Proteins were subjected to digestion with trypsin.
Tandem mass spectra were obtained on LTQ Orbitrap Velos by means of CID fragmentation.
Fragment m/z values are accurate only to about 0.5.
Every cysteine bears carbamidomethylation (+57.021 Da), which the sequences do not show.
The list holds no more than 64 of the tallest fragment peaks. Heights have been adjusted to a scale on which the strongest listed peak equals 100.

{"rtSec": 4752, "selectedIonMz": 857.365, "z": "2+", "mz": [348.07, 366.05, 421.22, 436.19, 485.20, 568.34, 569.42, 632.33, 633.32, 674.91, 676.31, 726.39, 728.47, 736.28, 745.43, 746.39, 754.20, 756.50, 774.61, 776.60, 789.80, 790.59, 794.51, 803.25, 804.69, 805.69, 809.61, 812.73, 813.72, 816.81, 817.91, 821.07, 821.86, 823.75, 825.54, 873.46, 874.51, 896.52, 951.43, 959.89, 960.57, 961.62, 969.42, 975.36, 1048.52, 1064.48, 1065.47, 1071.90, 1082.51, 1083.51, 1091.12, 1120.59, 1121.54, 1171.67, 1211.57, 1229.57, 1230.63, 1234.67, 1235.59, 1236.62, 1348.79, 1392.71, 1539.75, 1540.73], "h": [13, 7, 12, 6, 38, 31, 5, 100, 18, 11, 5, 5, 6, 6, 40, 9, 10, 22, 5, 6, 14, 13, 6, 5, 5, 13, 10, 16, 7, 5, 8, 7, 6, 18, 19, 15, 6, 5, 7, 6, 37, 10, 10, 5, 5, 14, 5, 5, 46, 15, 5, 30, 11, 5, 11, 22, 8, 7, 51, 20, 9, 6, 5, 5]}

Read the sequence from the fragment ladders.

The 2+ precursor ion, m/z 857.365, has neutral mass 1712.715 Da.

y fragments, read from the C-terminus, starting with one water and one proton (19.018):
y? 485.20: +466.18 = a stretch of undetermined residues
y? 632.33: +147.13 = F
y? 745.43: +113.10 = L/I
y? 873.46: +128.03 = K/Q
y? 960.57: +87.11 = S
y? 1120.59: +160.02 = C(+57.02)
y? 1235.59: +115.00 = D
y? 1348.79: +113.20 = L/I
MH+ minus the last y ion: 364.93 = a stretch of undetermined residues

From the N-terminus, the b series, with one proton (1.007) as its origin:
b? 366.05: +365.04 = a stretch of undetermined residues
b? 754.20: +388.15 = a stretch of undetermined residues
b? 969.42: +215.22 = a gap that may be K/Q + S, or N + T (this step gives no order)
b? 1082.51: +113.09 = L/I
b? 1229.57: +147.06 = F
b? 1392.71: +163.14 = Y
b? 1539.75: +147.04 = perhaps F, or M(+15.99)
Remaining mass between the last b ion and MH+ - H2O: 155.96 = R

These singly charged ions give only part of the sequence: [365.04]LDCS(K/Q)LFY[147.04]R. I and L are not distinguished.

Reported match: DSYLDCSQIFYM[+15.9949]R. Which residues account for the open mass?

DSY weighs 365.122, for the gap of 365.04.
M[+15.9949] weighs 147.035, for the gap of 147.04.
Its calculated mass is 1712.717 Da, and the precursor gives 1712.715.

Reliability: 99%
Labelled peaks: 632.33 y4, 1235.59 y9, 1082.51 b9, 745.43 y5, 485.20 y3, 960.57 y7, 1120.59 y8, 1229.57 b10, 756.50 y11^2+, 1236.62 y9 isotope, 633.32 y4 isotope, 1083.51 b9 isotope, 873.46 y6, 1064.48 b9-H2O, 348.07 b3-H2O, 1121.54 y8 isotope, 674.91 y10^2+, 1211.57 b10-H2O, 969.42 b8, 961.62 y7 isotope, 754.20 b6, 1348.79 y10, 746.39 y5 isotope, 1230.63 b10 isotope, 366.05 b3, 951.43 b8-H2O, 874.51 y6 isotope, 1392.71 b11, 728.47 y5-NH3, 736.28 b6-H2O, 726.39 a6, 1540.73 b12 isotope, 1539.75 b12